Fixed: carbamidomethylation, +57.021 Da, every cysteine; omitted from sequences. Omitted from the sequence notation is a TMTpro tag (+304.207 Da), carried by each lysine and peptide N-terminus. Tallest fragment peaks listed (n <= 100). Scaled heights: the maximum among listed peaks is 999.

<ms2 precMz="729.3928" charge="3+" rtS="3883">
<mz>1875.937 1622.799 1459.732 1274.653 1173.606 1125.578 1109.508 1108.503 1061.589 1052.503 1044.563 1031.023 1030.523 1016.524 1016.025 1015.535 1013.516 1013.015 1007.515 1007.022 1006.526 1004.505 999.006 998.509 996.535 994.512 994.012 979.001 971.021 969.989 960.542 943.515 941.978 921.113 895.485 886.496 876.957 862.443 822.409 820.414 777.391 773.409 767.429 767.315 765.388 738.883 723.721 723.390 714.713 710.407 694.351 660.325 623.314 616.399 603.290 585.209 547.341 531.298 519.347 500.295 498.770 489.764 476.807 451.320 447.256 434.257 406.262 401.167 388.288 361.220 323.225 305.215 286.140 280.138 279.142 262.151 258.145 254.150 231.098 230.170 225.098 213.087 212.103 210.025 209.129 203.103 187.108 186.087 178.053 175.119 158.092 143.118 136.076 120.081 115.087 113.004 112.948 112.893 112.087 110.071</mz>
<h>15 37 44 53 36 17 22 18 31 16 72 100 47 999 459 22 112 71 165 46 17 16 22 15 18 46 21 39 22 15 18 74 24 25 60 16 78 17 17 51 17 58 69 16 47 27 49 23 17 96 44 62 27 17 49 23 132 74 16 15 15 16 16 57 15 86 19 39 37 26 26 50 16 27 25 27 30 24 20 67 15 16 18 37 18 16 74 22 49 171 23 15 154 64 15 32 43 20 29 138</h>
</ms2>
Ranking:
  EIYGQTETGLICRVSR, 0.99
PTMs: only the fixed ones
Formula: C87[13C]7H157N25[15N]2O30S
Backbone bonds with an ion: 11 of 15
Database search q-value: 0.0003
From protein: Acyl-coenzyme A synthetase ACSM2, mitochondrial (Acsm2, Q8K0L3)
Position in protein: 360-375
Taxon: Mus musculus
Neutral mass: 2185.157 Da
Marked peaks:
y1+: 175.119
y2+: 262.151
y3+: 361.220
y8+: 960.542
y9+: 1061.589
y9++: 531.298
y13++: 738.883
y14++: 820.414
y15++: 876.957
b1+: 434.257
b2+: 547.341
b3+: 710.407
b4+: 767.429
b5+: 895.485
b6+: 996.535
b7+: 1125.578
b15++: 1006.526
y1-NH3+: 158.092
y4-NH3+: 500.295
y5-NH3+: 660.325
y6-NH3+: 773.409
y7-NH3+: 886.496
y8-NH3+: 943.515
y9-NH3+: 1044.563
y10-NH3+: 1173.606
y11-NH3+: 1274.653
y13-NH3+: 1459.732
y14-NH3+: 1622.799
a1+: 406.262
a2+: 519.347
prec-H2O+++: 723.390
prec-NH3+++: 723.721
immonium R-NH3: 112.087
immonium Y: 136.076
intact tag: 305.215

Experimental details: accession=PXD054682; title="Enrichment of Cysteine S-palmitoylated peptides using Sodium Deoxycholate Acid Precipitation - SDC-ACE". Species listed for the study: Acyrthosiphon pisum and Mus musculus. Recorded for this sample: material: tissue membrane protein fraction (pooled TMT mix of six tissues); tmt channels: kidney, heart, brain, liver, brown adipose tissue, white adipose tissue (2 replicates each), tissue mixture; extract: SDC-ACE enriched de-palmitoylated peptides; method: TMTpro labelling, high pH RP fractionation, Orbitrap Exploris 480, HCD; fraction: high pH fraction 05. Digestion enzyme: trypsin. Frag. method: HCD.